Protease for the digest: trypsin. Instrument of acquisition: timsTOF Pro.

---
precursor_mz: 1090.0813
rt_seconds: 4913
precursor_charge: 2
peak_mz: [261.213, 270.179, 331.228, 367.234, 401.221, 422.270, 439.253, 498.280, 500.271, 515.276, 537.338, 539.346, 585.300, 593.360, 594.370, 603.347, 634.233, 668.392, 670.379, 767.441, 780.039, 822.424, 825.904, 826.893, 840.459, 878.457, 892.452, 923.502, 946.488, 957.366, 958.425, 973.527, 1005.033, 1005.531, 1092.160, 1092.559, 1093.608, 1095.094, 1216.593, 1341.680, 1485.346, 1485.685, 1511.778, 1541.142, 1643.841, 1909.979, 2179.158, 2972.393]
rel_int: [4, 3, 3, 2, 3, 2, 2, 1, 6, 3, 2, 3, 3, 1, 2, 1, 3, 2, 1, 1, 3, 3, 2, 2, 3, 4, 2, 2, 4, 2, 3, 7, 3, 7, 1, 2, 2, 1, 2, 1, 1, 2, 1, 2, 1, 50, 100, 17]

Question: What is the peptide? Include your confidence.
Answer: {"AVVPGLMVATM(ox)YTVHVYALK": "99%"}

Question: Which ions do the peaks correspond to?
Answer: 331.228 -> y3, 593.360 -> y5, 1093.608 -> y9, 1341.680 -> y11, 1511.778 -> y13, 878.457 -> y15 2+, 1909.979 -> y17, 1005.033 -> y18 2+, 270.179 -> b3, 367.234 -> b4, 537.338 -> b6, 668.392 -> b7, 767.441 -> b8, 946.488 -> y17-H2O 2+, 2179.158 -> parent, 401.221 -> internal-GLMV

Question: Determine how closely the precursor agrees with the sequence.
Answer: Using the theoretical m/z of 1090.0863, one obtains an error of -4.6 ppm.